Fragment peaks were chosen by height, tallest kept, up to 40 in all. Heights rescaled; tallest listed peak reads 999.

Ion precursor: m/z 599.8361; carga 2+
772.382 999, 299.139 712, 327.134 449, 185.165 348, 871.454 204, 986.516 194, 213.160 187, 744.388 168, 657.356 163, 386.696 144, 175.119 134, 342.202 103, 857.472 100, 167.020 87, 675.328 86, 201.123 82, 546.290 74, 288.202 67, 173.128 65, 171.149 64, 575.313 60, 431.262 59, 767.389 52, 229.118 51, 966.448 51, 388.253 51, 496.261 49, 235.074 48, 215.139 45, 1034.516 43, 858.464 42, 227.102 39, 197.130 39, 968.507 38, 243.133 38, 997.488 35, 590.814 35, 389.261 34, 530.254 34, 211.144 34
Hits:
1. LVEISPEGLNK | very high, 99%
PTMs: none
Chemical formula: C53H91N13O18
Theoretical neutral mass: 1197.6605 Da
Mass error: -2.4 ppm
Intensity explained: 26%
Bonds covered: 5 of 10
Residues the ladder does not order: L1-V2, P6-E7, G8-K11
Fragment assignments: 185.165 [a2], 986.516 [y9], 213.160 [b2], 744.388 [y7], 657.356 [y6], 342.202 [b3], 857.472 [y8], 431.262 [y4], 968.507 [y9-H2O]
Probably mixed in: YYVPEEELR, charge 2, m/z 599.29; its peaks: 175.119 [y1], 288.202 [y2], 327.134 [b2], 546.290 [y4], 675.328 [y5], 772.382 [y6], 871.454 [y7], 1034.516 [y8]

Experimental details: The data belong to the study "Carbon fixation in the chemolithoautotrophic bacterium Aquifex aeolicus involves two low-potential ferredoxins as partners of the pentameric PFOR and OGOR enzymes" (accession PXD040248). The sample originates from Aquifex aeolicus. Sample details: strain: VF5; material: cells; medium: SME mineral medium with thiosulfate under H2/CO2; time: late exponential phase; extract: total protein extract (5% SDS), S-Trap digestion. The sample was digested using trypsin. Acquisition: HCD on Q Exactive.